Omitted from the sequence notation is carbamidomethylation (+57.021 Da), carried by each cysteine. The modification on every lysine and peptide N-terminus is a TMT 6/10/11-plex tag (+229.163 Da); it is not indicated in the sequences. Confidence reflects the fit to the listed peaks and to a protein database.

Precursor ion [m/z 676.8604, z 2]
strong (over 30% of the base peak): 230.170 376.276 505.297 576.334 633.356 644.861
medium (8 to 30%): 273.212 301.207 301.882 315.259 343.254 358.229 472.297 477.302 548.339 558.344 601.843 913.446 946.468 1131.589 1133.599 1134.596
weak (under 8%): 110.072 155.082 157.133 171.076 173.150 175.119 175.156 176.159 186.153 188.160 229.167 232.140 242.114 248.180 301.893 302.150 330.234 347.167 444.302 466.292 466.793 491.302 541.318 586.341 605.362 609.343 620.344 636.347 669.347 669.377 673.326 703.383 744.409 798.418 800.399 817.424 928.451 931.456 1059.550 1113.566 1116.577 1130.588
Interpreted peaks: y1 +K at 376.28, y2 +D at 491.30, y3 +E at 620.34, b1 +I at 343.25, b2 +E at 472.30, b3 +N at 586.34, y4-CH4SO at 703.38, y5-CH4SO at 817.42, y6-CH4SO at 946.47, b4-CH4SO at 669.38, b5-CH4SO at 798.42, b6-CH4SO at 913.45, a1 at 315.26, a2 at 444.30, a3 at 558.34, parent-CH4SO++ at 644.86, tag ion at 230.17
Best candidate: IENM[Oxidation]EDK 90%
Modifications: oxidation on M4; Formula: C51[13C]8H99N11[15N]2O20S; Mass error: +0.2 ppm; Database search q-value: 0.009; Species: Mus musculus; Measured neutral mass: 1351.706 Da

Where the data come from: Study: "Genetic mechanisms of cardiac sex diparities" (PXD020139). The analysed material came from Mus musculus. The proteins were cleaved with trypsin. Instrument: Q Exactive HF (fragmentation by HCD).